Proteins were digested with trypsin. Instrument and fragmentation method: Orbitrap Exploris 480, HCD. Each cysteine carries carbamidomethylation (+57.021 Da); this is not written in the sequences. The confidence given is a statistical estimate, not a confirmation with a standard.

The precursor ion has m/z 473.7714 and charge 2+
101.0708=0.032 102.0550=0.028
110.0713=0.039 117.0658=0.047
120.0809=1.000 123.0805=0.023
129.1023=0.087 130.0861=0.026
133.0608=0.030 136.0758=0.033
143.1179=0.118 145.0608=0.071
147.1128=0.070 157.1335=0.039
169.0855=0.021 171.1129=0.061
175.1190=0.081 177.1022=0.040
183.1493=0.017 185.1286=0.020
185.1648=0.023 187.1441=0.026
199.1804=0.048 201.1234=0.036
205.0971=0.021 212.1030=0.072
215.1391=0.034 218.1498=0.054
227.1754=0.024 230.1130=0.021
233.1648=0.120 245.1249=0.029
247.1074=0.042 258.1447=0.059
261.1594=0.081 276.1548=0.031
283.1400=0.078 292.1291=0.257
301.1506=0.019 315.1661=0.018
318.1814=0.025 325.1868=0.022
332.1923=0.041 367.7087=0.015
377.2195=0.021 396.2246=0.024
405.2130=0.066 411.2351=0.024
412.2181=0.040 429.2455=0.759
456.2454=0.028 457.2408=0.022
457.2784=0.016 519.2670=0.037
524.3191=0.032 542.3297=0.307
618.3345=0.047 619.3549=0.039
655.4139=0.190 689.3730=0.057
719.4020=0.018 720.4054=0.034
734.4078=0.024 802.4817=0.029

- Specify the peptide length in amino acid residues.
  It contains 9 residues.

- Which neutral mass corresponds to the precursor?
  Result 945.528 Da; calc: (m/z − 1.00728) × 2.

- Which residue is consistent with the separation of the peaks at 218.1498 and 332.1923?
  The gap is 114.0425, which matches asparagine (N), residue mass 114.0429.

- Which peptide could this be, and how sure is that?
  SGFLIPNAK (99%)

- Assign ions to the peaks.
  117.0658: a2, 120.0809: imm F, 129.1023: y1-H2O, 130.0861: y1-NH3, 145.0608: b2, 147.1128: y1, 177.1022: int GF-CO, 199.1804: int LI-CO, 201.1234: y2-NH3, 205.0971: int GF, 212.1030: int PN, 218.1498: y2, 227.1754: int LI, 233.1648: int FL-CO, 261.1594: int FL, 283.1400: int PNA, 292.1291: b3, 315.1661: y3-NH3, 318.1814: int GFL, 325.1868: int IPN, 332.1923: y3, 377.2195: a4, 396.2246: int IPNA, 405.2130: b4, 411.2351: y4-H2O, 412.2181: y4-NH3, 429.2455: y4, 542.3297: y5, 655.4139: y6, 802.4817: y7

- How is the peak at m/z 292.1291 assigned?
  mz=292.1291; ion=b3; description=the first 3 residues (SGF), charge 1+

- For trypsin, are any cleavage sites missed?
  Count: 0.

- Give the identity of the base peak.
  That's imm F at m/z 120.0809, in other words the immonium ion of phenylalanine.

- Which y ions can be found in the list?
  y1, y2, y3, y4, y5, y6 and y7.